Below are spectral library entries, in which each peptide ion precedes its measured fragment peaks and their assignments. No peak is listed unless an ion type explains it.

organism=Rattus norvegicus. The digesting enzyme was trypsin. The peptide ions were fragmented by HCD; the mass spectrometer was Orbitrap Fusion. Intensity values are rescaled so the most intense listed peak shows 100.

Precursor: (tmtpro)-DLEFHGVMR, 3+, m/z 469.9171
120.081 ... 68.8 = F immonium, 158.092 ... 13.0 = y1-NH3, 175.119 ... 54.1 = y1, 195.088 ... 15.3 = internal HG, 285.134 ... 17.0 = internal FH,
289.133 ... 20.8 = y2-NH3, 294.156 ... 8.7 = internal HGV, 300.158 ... 22.0 = y5²⁺, 305.214 ... 40.8 = tag ion, 405.227 ... 8.2 = y3,
420.241 ... 66.3 = b1, 445.223 ... 9.1 = y4-NH3, 462.249 ... 100.0 = y4, 533.325 ... 42.6 = b2, 599.308 ... 35.7 = y5,
634.373 ... 13.6 = a3, 662.368 ... 53.9 = b3, 746.378 ... 17.8 = y6, 781.440 ... 9.2 = a4, 809.437 ... 12.3 = b4,
875.418 ... 10.6 = y7
Posterior probability: 99%

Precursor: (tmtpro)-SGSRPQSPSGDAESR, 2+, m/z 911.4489
158.092 ... 9.0 = y1-NH3, 175.119 ... 25.2 = y1, 244.140 ... 5.3 = y2-H2O, 245.124 ... 14.2 = y2-NH3, 262.151 ... 100.0 = y2,
357.140 ... 4.7 = internal PSGD, 392.246 ... 8.1 = b1, 444.220 ... 5.0 = y4-H2O, 462.230 ... 94.4 = y4, 536.300 ... 5.3 = b3,
664.406 ... 5.2 = a4, 675.374 ... 12.1 = b4-NH3, 680.842 ... 16.0 = b11²⁺, 692.401 ... 19.1 = b4, 780.882 ... 4.8 = b13²⁺,
818.364 ... 10.1 = y8, 902.448 ... 22.1 = precursor-H2O²⁺, 902.943 ... 35.2 = precursor-NH3²⁺, 905.396 ... 4.7 = y9, 987.518 ... 4.8 = b7-NH3,
1130.507 ... 23.1 = y11, 1342.666 ... 4.3 = b11-H2O, 1343.652 ... 5.9 = b11-NH3, 1360.677 ... 52.8 = b11, 1532.764 ... 12.6 = a13,
1560.757 ... 15.8 = b13
Posterior probability: 90%